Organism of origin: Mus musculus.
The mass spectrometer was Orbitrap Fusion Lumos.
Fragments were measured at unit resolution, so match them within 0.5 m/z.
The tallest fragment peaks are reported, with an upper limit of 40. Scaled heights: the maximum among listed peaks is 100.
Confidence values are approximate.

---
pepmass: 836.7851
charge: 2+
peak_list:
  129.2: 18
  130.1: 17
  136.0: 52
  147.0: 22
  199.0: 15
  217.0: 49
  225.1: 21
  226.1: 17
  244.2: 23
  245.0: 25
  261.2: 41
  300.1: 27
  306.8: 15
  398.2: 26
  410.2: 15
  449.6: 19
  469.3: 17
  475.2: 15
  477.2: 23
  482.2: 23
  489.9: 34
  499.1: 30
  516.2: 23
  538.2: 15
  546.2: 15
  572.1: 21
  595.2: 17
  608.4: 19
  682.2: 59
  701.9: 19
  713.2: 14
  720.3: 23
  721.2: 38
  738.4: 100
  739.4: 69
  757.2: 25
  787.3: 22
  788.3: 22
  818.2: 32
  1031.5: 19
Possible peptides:
#1 DEDS[+79.9663]DDESQSSHGGK | 99%
Modifications: phosphorylation on S4 | Molecular formula: C59H90N19O36P | Monoisotopic mass: 1671.5533 Da | Precursor error: +1.4 ppm | Intensity explained: 31% | Cleavages seen: 8 of 14 | Taxon: Mus musculus | Precursor neutral mass: 1671.556 Da | Residues whose order the peaks leave open: D1-E2, D3-D5, S8-Q9
Explained peaks:
129.2: y1-H2O
147.0: y1
217.0: a2
245.0: b2
261.2: y3
398.2: y4
499.1: a4
516.2: y10++
572.1: y6
608.4: y12-H3PO4++
757.2: b6
787.3: y8
1031.5: y10